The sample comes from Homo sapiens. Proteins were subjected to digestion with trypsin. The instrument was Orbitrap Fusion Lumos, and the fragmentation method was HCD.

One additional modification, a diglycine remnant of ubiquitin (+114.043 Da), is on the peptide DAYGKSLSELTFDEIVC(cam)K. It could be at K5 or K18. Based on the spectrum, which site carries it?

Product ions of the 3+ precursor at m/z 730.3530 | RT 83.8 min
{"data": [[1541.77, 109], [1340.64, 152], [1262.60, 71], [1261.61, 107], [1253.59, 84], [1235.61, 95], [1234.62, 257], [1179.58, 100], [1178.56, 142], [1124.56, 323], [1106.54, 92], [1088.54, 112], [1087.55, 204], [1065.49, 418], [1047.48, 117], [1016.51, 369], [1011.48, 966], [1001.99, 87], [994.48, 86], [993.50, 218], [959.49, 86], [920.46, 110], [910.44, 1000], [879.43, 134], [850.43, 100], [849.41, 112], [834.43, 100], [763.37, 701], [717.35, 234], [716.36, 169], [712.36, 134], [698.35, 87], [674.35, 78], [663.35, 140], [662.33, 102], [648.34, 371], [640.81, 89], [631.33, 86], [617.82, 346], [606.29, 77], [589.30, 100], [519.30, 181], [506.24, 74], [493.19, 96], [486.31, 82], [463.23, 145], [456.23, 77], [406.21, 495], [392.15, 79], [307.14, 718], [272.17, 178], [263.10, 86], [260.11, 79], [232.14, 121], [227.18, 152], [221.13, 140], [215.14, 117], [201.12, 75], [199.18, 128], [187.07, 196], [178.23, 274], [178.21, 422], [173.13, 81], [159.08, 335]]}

The site that agrees with y2 at 307.14, y7 at 910.44 and y8 at 1011.48 is K5 and not K18. Modification site K5, peptide DAYGK(gg)SLSELTFDEIVC(cam)K.

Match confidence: 99%
Fragment assignments: y7 910.44; y8 1011.48; y2 307.14; y6 763.37; y3 406.21; b9 1065.49; y5 648.34; a2 159.08; y9 1124.56; b2 187.07; y4 519.30; y11 1340.64; YGK(gg) internal 463.23; b10 1178.56; b9-H2O 1047.48; LT internal 215.14; b7 849.41; y15 2+ 920.46; b11-H2O 1261.61; TFDE internal 493.19; y10-H2O 1235.61; y9-H2O 1106.54; y16 2+ 1001.99; FD internal 263.10; y10 1253.59; SL-CO internal 173.13; VC(cam) internal 260.11; FDE internal 392.15; SL internal 201.12; y8 2+ 506.24; b11-NH3 1262.60